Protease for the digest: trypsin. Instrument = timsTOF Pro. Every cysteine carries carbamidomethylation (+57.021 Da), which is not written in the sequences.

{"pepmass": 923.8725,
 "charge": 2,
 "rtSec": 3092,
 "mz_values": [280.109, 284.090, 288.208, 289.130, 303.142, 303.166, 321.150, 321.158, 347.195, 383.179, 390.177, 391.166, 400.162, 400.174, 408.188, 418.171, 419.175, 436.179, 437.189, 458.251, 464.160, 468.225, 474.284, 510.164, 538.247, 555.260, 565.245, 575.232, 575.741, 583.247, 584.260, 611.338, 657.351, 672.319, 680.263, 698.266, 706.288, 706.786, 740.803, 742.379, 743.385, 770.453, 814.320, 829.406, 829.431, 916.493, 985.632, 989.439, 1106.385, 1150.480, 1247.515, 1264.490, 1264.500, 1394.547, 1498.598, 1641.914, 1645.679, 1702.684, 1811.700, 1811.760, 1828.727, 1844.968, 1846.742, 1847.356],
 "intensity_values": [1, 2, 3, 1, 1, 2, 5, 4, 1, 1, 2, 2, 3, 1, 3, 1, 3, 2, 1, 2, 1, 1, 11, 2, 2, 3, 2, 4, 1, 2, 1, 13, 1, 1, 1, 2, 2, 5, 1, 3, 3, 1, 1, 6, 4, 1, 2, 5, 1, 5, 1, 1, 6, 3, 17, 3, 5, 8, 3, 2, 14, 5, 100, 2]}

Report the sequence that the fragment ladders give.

Precursor: m/z 923.8725; charge: 2+; neutral mass: 1845.730 Da.

y series, read from the C-terminus, beginning at water plus a proton (19.018):
y2 288.208: +269.190 = a gap (could be L/I + R, in either order)
y3 474.284: +186.076 = W
y4 611.338: +137.054 = H
y5 742.379: +131.041 = M
y6 829.406: +87.027 = S
y7 989.439: +160.033 = C(+57.02)
y9 1264.500: +275.061 = a gap (could be C(+57.02) + D, in either order)
y11 1498.598: +234.098 = a gap (could be A + Y, or F + S, or H + P, in either order)
y12 1645.679: +147.081 = F
y13 1702.684: +57.005 = G
How far from the last y ion to MH+? 144.05 = a gap (could be G + S, in either order)

b-ion series, N-terminus onward, starting at 1.007 (a proton):
b? 436.179: +435.172 = residues not identified by this step
b? 583.247: +147.068 = F
b? 698.266: +115.019 = D

Joining the ladders at b 436.179 and y 1498.598: 87.03 = S
Joining the ladders at b 698.266 and y 989.439: 160.04 = C(+57.02)

Partial sequence: (144.05 Da)GFSFDCCSMHW(269.190 Da).

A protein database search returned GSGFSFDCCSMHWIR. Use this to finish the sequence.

Gap 144.05 -> GS (144.053)
Gap 269.190 -> IR (269.185)
Peptide mass: 1845.739 Da (calculated).

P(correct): 0.99
Fragment matches: 288.208 (y2) | 408.188 (a5) | 418.171 (b5-18) | 436.179 (b5) | 474.284 (y3) | 510.164 (int. SFDC) | 565.245 (b6-18) | 575.232 (y8(2+)) | 583.247 (b6) | 611.338 (y4) | 680.263 (b7-18) | 698.266 (b7) | 706.288 (y10(2+)) | 740.803 (y11-18(2+)) | 742.379 (y5) | 814.320 (y12-18(2+)) | 829.406 (y6) | 989.439 (y7) | 1264.500 (y9) | 1394.547 (y10-17) | 1498.598 (y11) | 1645.679 (y12) | 1702.684 (y13) | 1846.742 (p)